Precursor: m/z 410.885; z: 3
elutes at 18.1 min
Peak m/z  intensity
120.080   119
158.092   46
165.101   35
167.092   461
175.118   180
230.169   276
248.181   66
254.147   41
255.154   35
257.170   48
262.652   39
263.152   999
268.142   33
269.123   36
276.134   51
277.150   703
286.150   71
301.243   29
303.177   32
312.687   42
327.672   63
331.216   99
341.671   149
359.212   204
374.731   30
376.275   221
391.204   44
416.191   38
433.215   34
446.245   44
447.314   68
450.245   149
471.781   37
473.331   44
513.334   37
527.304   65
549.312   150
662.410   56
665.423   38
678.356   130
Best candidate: [TMT6plex]-EH[Carbamidomethyl]EVFQR 0.90
Elemental formula: C51[13C]4H84N15[15N]O16
Calculated mass: 1229.6356 Da
Precursor neutral mass: 1229.633 Da
Order not fixed by the main ion series: none
Fragment assignments: y1 (175.118), y2 (303.177), y3 (450.245), y4 (549.312), y5 (678.356), b1 (359.212), b2++ (277.150), b3++ (341.671), b4++ (391.204), y1-NH3 (158.092), y2-NH3 (286.150), y3-NH3 (433.215), b2-H2O++ (268.142), a1 (331.216), int(FQ) (276.134), imm. F (120.080), tag ion (230.169)

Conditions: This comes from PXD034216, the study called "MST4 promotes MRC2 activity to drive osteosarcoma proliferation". Biological source: Homo sapiens. Experimental condition: strain: SaOS-2; material: osteosarcoma cells; tmt mix: MST4 overexpression and empty vector control, three replicates each. The protease used was trypsin. The fragmentation method was HCD, and the measurements were made on Orbitrap Fusion.